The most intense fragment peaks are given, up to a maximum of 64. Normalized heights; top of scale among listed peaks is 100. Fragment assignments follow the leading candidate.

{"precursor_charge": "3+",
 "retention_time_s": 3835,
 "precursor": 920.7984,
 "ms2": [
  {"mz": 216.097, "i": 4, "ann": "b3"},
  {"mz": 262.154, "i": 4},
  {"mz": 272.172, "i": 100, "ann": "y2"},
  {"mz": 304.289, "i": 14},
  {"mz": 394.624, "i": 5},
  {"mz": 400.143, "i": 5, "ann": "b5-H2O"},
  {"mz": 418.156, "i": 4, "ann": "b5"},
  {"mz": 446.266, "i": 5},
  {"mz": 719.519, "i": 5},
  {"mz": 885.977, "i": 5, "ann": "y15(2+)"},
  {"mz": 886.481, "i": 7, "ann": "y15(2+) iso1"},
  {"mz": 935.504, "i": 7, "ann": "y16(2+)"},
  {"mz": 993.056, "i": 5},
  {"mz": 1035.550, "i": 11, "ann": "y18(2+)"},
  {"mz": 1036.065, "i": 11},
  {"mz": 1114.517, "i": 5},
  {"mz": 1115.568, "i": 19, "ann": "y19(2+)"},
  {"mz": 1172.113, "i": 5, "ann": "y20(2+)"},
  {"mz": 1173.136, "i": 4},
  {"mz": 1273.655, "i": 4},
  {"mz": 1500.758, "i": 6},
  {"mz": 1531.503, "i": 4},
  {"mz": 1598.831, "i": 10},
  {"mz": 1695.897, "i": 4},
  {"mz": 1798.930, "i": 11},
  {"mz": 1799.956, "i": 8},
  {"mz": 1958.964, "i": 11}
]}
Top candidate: GSASDLC(cam)SLVQTLATELLQTERDPR
How sure: high
Could also be: none in contention
PTMs: carbamidomethylation on C7; Formula: C114H194N34O43S; Mass error: -0.9 ppm; Bond coverage: 7 of 24; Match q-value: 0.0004; Protein match: Glyceraldehyde-3-phosphate dehydrogenase GAPDH2 (TGGT1_269190, S7WDK9); Organism: Toxoplasma gondii

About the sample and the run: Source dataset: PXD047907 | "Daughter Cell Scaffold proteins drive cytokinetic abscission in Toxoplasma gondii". Sample organism: Toxoplasma gondii GT1. Experimental condition: material: tachyzoites. The proteins had been digested by trypsin. Instrument: Q Exactive.